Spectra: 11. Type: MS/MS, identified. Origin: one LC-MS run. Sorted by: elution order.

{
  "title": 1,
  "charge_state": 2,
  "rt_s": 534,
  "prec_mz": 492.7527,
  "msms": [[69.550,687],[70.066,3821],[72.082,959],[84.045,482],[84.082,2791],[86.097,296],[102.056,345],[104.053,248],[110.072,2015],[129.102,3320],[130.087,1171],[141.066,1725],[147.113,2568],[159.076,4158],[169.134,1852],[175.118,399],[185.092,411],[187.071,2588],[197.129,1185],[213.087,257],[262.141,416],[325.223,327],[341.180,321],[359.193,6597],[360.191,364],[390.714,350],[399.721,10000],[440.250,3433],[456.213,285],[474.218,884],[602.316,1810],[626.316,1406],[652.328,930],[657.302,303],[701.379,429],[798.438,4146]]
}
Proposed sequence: GEPVKDPDK (almost certain)
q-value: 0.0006 | Order not shown by the fragments: G1-E2
Peak annotations: [(70.066, "Imm-P"), (72.082, "Imm-V"), (84.045, "Imm-E-H2O"), (84.082, "Imm-K-NH3"), (102.056, "Imm-E"), (129.102, "y1-H2O"), (130.087, "y1-NH3"), (147.113, "y1"), (159.076, "a2"), (169.134, "int PV-CO"), (185.092, "int DP-CO"), (187.071, "b2"), (197.129, "int PV"), (213.087, "int DP"), (262.141, "y2"), (325.223, "int PVK"), (341.180, "y3-H2O"), (359.193, "y3"), (390.714, "y7-H2O++"), (399.721, "y7++"), (440.250, "int PVKD"), (456.213, "y4-H2O"), (474.218, "y4"), (602.316, "y5"), (626.316, "b6"), (652.328, "int PVKDPD"), (701.379, "y6"), (798.438, "y7")]

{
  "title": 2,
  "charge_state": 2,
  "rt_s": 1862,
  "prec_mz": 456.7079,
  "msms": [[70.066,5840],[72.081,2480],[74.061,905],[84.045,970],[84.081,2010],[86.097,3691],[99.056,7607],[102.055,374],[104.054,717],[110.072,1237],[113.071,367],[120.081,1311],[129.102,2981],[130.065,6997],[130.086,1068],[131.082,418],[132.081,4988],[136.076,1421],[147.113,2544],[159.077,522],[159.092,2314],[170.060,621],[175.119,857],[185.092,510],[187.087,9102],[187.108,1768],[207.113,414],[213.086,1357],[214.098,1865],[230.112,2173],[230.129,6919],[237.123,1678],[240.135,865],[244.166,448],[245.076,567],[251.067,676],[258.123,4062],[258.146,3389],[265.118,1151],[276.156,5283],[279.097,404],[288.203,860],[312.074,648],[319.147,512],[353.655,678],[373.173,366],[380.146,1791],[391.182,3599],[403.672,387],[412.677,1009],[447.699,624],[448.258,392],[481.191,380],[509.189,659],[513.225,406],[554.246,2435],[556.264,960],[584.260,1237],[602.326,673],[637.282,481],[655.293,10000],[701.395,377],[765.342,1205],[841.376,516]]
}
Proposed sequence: AWTYDEK (almost certain)
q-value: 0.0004 | Source protein: DNA-directed RNA polymerase subunit beta' (rpoC, A0A3G8M113) | Order not shown by the fragments: none
Peak annotations: [(74.061, "Imm-T"), (84.045, "Imm-E-H2O"), (84.081, "Imm-K-NH3"), (102.055, "Imm-E"), (129.102, "y1-H2O"), (130.086, "y1-NH3"), (136.076, "Imm-Y"), (147.113, "y1"), (159.092, "Imm-W"), (230.129, "a2"), (258.123, "b2"), (258.146, "y2-H2O"), (276.156, "y2"), (319.147, "y5-H2O++"), (373.173, "y3-H2O"), (380.146, "int TYD"), (391.182, "y3"), (412.677, "y6-NH3++"), (447.699, "prec-H2O++"), (509.189, "int TYDE"), (554.246, "y4"), (637.282, "y5-H2O"), (655.293, "y5"), (841.376, "y6")]

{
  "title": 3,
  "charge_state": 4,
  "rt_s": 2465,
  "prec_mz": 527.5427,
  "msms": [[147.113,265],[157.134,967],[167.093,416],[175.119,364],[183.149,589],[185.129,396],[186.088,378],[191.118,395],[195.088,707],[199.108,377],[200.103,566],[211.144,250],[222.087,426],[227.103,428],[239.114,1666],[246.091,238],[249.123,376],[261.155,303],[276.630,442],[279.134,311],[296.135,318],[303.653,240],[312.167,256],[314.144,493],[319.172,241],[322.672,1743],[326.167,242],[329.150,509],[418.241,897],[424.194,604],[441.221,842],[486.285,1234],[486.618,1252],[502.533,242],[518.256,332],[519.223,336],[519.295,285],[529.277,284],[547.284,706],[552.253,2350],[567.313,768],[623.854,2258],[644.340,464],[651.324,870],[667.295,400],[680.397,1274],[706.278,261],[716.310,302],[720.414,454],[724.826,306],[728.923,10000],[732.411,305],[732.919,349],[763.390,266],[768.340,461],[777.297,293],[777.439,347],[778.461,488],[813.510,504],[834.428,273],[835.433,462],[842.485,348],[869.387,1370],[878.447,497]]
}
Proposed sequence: THGQQVPILVRPHPEVSGR (almost certain)
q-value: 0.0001 | Source protein: Plasmid partitioning protein RepB (repB, A0ABX6ENK9) | Order not shown by the fragments: T1-H2, V10-R11, P12-H13, S17-G18
Peak annotations: [(167.093, "int HG-CO"), (175.119, "y1"), (183.149, "int PI-CO"), (186.088, "int GQ"), (195.088, "int HG"), (199.108, "int PE-CO"), (211.144, "int PI"), (227.103, "int PE"), (239.114, "b2"), (276.630, "b5++"), (296.135, "b3"), (314.144, "int GQQ"), (319.172, "y3"), (322.672, "y6++"), (326.167, "b6++"), (418.241, "y4"), (424.194, "b4"), (486.285, "y13+++"), (486.618, "y13+++ M+1"), (529.277, "y5-H2O"), (547.284, "y5"), (552.253, "b5"), (567.313, "y10++"), (623.854, "y11++"), (644.340, "y6"), (651.324, "b6"), (680.397, "y12++"), (720.414, "y13-NH3++"), (728.923, "y13++"), (732.411, "b13++"), (732.919, "b13++ M+1"), (763.390, "y7-H2O"), (778.461, "y14++"), (842.485, "y15++"), (878.447, "y8")]

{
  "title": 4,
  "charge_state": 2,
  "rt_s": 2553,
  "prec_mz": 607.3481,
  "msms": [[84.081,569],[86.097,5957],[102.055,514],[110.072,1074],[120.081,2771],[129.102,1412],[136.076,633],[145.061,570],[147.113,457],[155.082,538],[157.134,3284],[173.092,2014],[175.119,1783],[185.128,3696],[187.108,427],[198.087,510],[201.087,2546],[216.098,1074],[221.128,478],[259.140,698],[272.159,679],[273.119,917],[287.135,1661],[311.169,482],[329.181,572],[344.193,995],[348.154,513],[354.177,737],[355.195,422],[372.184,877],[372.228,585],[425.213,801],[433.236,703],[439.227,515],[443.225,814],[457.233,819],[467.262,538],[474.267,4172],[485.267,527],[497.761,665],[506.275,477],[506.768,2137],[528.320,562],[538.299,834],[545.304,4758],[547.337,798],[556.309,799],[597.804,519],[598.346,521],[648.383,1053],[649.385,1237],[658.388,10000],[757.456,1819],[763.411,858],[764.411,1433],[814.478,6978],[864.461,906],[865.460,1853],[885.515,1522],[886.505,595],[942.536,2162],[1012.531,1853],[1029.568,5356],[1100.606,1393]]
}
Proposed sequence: IASGAGVLAPTTR (almost certain)
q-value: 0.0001 | Order not shown by the fragments: P10-T12
Peak annotations: [(86.097, "Imm-L/I"), (145.061, "int SG"), (157.134, "a2"), (175.119, "y1"), (185.128, "b2"), (198.087, "int ASG-H2O"), (216.098, "int ASG"), (259.140, "y2-NH3"), (272.159, "b3"), (273.119, "int SGAG"), (287.135, "int ASGA"), (311.169, "b4-H2O"), (329.181, "b4"), (439.227, "b6-H2O"), (474.267, "y4"), (538.299, "b7-H2O"), (545.304, "y5"), (556.309, "b7"), (598.346, "prec-H2O++"), (658.388, "y6"), (757.456, "y7"), (814.478, "y8"), (885.515, "y9"), (942.536, "y10"), (1029.568, "y11"), (1100.606, "y12")]

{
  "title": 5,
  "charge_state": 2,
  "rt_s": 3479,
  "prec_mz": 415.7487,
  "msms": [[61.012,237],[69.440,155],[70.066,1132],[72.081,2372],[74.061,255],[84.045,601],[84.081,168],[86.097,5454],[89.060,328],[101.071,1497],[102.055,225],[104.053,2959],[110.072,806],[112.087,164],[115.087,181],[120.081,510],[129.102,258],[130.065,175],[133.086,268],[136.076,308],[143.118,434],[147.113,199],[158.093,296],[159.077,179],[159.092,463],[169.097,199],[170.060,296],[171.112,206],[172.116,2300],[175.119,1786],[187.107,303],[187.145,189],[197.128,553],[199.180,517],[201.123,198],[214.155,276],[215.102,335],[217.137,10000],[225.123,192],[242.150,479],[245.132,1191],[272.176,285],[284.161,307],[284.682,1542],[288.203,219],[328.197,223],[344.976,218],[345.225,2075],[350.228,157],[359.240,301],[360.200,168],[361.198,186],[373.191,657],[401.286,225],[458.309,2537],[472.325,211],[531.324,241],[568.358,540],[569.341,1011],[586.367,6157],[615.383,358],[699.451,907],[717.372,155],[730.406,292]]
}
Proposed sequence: MIQIGIR (almost certain)
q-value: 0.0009 | Source protein: Agmatinase (speB, A0ABX6EIS2) | Order not shown by the fragments: none
Peak annotations: [(84.045, "Imm-Q-NH3"), (86.097, "Imm-L/I"), (101.071, "Imm-Q"), (104.053, "Imm-M"), (112.087, "Imm-R-NH3"), (143.118, "int IG-CO"), (158.093, "y1-NH3"), (171.112, "int IG"), (175.119, "y1"), (214.155, "int IQ-CO"), (217.137, "a2"), (242.150, "int IQ"), (245.132, "b2"), (288.203, "y2"), (328.197, "y3-NH3"), (345.225, "y3"), (350.228, "y6++"), (373.191, "b3"), (458.309, "y4"), (569.341, "y5-NH3"), (586.367, "y5"), (699.451, "y6")]

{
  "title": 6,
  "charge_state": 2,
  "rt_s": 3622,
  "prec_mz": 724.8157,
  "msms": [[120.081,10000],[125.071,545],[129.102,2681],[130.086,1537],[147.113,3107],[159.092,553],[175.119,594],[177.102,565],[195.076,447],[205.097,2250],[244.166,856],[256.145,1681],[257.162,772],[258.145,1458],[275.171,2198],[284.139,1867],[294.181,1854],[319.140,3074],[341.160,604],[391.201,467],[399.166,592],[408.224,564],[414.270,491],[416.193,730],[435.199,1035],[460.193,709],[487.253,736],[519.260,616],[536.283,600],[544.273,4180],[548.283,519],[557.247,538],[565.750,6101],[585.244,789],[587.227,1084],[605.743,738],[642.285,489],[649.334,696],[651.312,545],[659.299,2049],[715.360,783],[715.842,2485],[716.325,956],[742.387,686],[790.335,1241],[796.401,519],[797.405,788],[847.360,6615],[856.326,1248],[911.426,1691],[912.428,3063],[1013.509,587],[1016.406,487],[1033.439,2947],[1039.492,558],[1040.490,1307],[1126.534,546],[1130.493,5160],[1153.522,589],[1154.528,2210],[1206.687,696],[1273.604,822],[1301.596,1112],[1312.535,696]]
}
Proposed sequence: FGNPWGMDGPDQK (almost certain)
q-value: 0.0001 | Order not shown by the fragments: F1-G2, P10-D11
Peak annotations: [(120.081, "Imm-F"), (129.102, "y1-H2O"), (130.086, "y1-NH3"), (147.113, "y1"), (159.092, "Imm-W"), (177.102, "a2"), (205.097, "b2"), (256.145, "int PW-CO"), (257.162, "y2-H2O"), (258.145, "y2-NH3"), (275.171, "y2"), (284.139, "int PW"), (319.140, "b3"), (341.160, "int PWG"), (399.166, "b4-NH3"), (416.193, "b4"), (487.253, "y4"), (544.273, "y5"), (565.750, "y10++"), (585.244, "b5-NH3"), (587.227, "int PWGMD"), (659.299, "b6"), (790.335, "b7"), (847.360, "y8"), (1016.406, "y9-NH3"), (1033.439, "y9"), (1130.493, "y10")]

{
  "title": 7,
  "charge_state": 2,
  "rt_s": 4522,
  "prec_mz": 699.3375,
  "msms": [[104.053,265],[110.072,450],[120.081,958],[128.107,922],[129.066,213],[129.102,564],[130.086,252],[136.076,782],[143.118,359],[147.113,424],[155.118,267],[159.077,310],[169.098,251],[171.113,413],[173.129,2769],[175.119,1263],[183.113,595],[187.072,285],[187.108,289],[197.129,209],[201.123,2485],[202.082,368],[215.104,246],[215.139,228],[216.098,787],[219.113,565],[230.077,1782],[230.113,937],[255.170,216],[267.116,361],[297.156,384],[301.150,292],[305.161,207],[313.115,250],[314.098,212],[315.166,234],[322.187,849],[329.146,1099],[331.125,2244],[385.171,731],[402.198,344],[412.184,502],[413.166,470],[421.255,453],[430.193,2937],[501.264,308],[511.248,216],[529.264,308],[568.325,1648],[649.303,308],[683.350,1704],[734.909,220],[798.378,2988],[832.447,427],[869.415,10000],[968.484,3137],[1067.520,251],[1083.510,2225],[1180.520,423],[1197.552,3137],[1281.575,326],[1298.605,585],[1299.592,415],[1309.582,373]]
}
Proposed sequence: VTNDVADDFVFR (almost certain)
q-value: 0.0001 | Order not shown by the fragments: none
Peak annotations: [(120.081, "Imm-F"), (143.118, "int VA-CO"), (159.077, "int AD-CO"), (171.113, "int VA"), (173.129, "a2"), (175.119, "y1"), (183.113, "b2-H2O"), (187.072, "int AD"), (187.108, "int DV-CO"), (201.123, "b2"), (202.082, "int ND-CO"), (215.104, "int DV"), (216.098, "int TN"), (230.077, "int ND"), (297.156, "b3-H2O"), (305.161, "y2-NH3"), (313.115, "int TND-H2O"), (315.166, "b3"), (322.187, "y2"), (329.146, "int NDV"), (331.125, "int TND"), (402.198, "a4"), (412.184, "b4-H2O"), (413.166, "b4-NH3"), (421.255, "y3"), (430.193, "b4"), (501.264, "a5"), (511.248, "b5-H2O"), (529.264, "b5"), (568.325, "y4"), (683.350, "y5"), (798.378, "y6"), (869.415, "y7"), (968.484, "y8"), (1083.510, "y9"), (1180.520, "y10-NH3"), (1197.552, "y10"), (1281.575, "y11-NH3"), (1298.605, "y11")]

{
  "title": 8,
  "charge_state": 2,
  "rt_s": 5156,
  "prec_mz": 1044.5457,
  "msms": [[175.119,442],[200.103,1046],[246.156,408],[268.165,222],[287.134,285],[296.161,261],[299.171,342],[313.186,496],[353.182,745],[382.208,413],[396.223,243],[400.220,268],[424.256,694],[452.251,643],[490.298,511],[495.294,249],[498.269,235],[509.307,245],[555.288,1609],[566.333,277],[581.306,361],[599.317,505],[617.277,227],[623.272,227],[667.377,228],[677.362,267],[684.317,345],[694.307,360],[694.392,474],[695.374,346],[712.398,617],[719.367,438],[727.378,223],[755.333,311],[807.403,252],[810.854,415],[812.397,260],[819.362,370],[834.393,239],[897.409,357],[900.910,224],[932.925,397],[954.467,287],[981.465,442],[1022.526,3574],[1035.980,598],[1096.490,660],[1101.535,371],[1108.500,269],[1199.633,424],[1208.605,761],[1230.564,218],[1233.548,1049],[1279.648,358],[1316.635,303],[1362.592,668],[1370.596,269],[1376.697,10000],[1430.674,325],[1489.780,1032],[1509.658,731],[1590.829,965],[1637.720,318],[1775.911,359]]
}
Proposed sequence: AQLGQTLPAWPIQEPGPER (almost certain)
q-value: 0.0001 | Source protein: Sigma-70 family RNA polymerase sigma factor (EHO51_20035, A0A3G8MC95) | Order not shown by the fragments: A1-Q2, G4-Q5, P11-I12, Q13-E14, P15-E18
Peak annotations: [(175.119, "y1"), (200.103, "b2"), (287.134, "y2-NH3"), (296.161, "b3-NH3"), (299.171, "int QLG"), (313.186, "b3"), (353.182, "b4-NH3"), (400.220, "int LGQT"), (498.269, "b5"), (555.288, "y5"), (581.306, "b6-H2O"), (599.317, "b6"), (694.392, "b7-H2O"), (695.374, "b7-NH3"), (712.398, "b7"), (812.397, "y7"), (1022.526, "y9"), (1208.605, "y10"), (1279.648, "y11"), (1376.697, "y12"), (1489.780, "y13"), (1590.829, "y14"), (1775.911, "y16")]

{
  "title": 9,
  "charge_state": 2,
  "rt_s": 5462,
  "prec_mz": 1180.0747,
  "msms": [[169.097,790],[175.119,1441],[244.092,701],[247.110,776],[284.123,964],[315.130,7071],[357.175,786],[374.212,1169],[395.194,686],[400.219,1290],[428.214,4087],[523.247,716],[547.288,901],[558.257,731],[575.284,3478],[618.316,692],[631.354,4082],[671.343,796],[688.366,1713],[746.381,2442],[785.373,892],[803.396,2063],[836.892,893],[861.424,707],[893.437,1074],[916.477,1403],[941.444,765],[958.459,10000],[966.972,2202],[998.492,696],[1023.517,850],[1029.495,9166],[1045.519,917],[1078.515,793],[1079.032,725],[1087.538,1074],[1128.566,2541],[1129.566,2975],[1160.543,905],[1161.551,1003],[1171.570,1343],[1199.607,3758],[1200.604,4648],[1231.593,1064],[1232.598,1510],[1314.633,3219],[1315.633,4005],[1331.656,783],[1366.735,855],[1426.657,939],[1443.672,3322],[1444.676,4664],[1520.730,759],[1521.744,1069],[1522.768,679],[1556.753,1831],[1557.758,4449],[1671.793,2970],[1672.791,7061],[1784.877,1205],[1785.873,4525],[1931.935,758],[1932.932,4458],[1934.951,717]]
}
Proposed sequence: ADQIFLDLEDAVAPDDKEQAR (almost certain)
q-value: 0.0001 | Order not shown by the fragments: A1-Q3, P14-D15, K17-E18, Q19-A20
Peak annotations: [(169.097, "int AP"), (175.119, "y1"), (244.092, "int DQ"), (284.123, "int APD"), (315.130, "b3"), (357.175, "int DQI"), (374.212, "y3"), (400.219, "a4"), (428.214, "b4"), (547.288, "a5"), (558.257, "b5-NH3"), (575.284, "b5"), (631.354, "y5"), (671.343, "b6-NH3"), (688.366, "b6"), (746.381, "y6"), (785.373, "b7-H2O"), (803.396, "b7"), (916.477, "b8"), (941.444, "y8-NH3"), (958.459, "y8"), (1029.495, "y9"), (1045.519, "b9"), (1128.566, "y10"), (1129.566, "y10 M+1"), (1160.543, "b10"), (1161.551, "b10 M+1"), (1171.570, "prec-NH3++"), (1199.607, "y11"), (1200.604, "y11 M+1"), (1231.593, "b11"), (1232.598, "b11 M+1"), (1314.633, "y12"), (1315.633, "y12 M+1"), (1426.657, "y13-NH3"), (1443.672, "y13"), (1444.676, "y13 M+1"), (1556.753, "y14"), (1671.793, "y15"), (1784.877, "y16"), (1931.935, "y17")]

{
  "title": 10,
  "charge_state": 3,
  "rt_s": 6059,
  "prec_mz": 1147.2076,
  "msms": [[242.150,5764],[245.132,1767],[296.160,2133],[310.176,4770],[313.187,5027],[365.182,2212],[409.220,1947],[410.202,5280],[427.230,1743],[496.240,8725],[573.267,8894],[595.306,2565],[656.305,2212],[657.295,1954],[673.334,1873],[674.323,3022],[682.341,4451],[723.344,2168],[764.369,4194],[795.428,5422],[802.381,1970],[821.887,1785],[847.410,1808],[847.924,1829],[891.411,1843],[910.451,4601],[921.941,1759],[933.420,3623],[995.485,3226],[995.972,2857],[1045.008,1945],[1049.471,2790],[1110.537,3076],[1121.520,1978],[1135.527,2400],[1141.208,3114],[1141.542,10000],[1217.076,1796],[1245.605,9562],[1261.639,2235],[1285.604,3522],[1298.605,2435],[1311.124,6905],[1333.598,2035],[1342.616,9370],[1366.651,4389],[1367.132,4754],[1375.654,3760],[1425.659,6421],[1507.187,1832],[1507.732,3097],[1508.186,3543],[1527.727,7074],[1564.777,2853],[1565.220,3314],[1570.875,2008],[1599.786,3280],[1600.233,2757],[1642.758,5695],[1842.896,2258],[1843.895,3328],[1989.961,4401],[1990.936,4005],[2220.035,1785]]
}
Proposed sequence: QLANYTQMGGGVMVFSLDGKGPYDDLSVGEYK (almost certain)
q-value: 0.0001 | Order not shown by the fragments: Q1-L2, T6-Q7, S16-L17, G19-K20, P22-D24, G29-E30, Y31-K32
Peak annotations: [(242.150, "b2"), (296.160, "b3-NH3"), (310.176, "y2"), (313.187, "b3"), (409.220, "b4-H2O"), (410.202, "b4-NH3"), (427.230, "b4"), (496.240, "y4"), (573.267, "b5-NH3"), (595.306, "y5"), (673.334, "b6-H2O"), (674.323, "b6-NH3"), (682.341, "y6"), (764.369, "y14++"), (795.428, "y7"), (802.381, "b7-NH3"), (821.887, "y15++"), (910.451, "y8"), (921.941, "y17++"), (933.420, "b8-NH3"), (995.485, "y18++"), (1045.008, "y19++"), (1110.537, "y20++"), (1121.520, "b11"), (1141.208, "prec-H2O+++"), (1141.542, "prec-NH3+++"), (1217.076, "y23++"), (1245.605, "y24++"), (1285.604, "y11"), (1311.124, "y25++"), (1333.598, "b13-H2O"), (1342.616, "y12"), (1366.651, "y26-NH3++"), (1425.659, "y27++"), (1507.187, "y28++"), (1527.727, "y14"), (1642.758, "y15"), (1842.896, "y17"), (1843.895, "y17 M+1"), (1989.961, "y18"), (2220.035, "y20")]

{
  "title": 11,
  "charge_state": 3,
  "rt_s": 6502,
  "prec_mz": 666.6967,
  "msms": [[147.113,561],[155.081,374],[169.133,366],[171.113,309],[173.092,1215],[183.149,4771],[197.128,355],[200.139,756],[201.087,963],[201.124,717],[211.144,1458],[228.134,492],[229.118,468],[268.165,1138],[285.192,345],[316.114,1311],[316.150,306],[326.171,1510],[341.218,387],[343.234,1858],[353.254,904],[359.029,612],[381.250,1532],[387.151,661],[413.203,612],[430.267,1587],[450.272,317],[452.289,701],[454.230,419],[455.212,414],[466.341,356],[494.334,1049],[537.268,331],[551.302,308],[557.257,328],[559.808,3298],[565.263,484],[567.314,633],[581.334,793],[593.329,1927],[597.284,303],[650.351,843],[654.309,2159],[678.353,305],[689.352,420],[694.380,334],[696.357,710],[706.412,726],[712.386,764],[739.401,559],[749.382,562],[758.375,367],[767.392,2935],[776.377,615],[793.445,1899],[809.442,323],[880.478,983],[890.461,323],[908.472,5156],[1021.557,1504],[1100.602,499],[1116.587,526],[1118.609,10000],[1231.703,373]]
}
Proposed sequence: AEDAPIGLIPIDSLYSPVK (almost certain)
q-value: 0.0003 | Source protein: DNA-directed RNA polymerase subunit alpha (rpoA, A0ABX6EL25) | Order not shown by the fragments: A1-E2, P5-I6, P17-V18
Peak annotations: [(147.113, "y1"), (169.133, "int PV-CO"), (171.113, "int IG"), (173.092, "a2"), (183.149, "int PI-CO"), (197.128, "int PV"), (201.087, "b2"), (201.124, "int SL"), (211.144, "int PI"), (229.118, "int ID"), (268.165, "int PIG"), (316.114, "b3"), (316.150, "int IDS"), (326.171, "int PID"), (343.234, "y3"), (381.250, "int PIGL"), (387.151, "b4"), (413.203, "int PIDS"), (430.267, "y4"), (494.334, "int PIGLI"), (559.808, "y10++"), (593.329, "y5"), (597.284, "b6"), (654.309, "b7"), (689.352, "int PIDSLY"), (706.412, "y6"), (739.401, "a8"), (749.382, "b8-H2O"), (767.392, "b8"), (793.445, "y7"), (880.478, "b9"), (890.461, "y8-H2O"), (908.472, "y8"), (1021.557, "y9"), (1100.602, "y10-H2O"), (1118.609, "y10"), (1231.703, "y11")]

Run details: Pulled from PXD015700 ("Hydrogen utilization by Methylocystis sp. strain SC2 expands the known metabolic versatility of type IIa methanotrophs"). The sample analysed here came from Methylocystis hydrogenophila. Sample conditions: strain: SC2; material: cells. Peptides were generated by digestion with trypsin. The spectra were recorded on Q Exactive.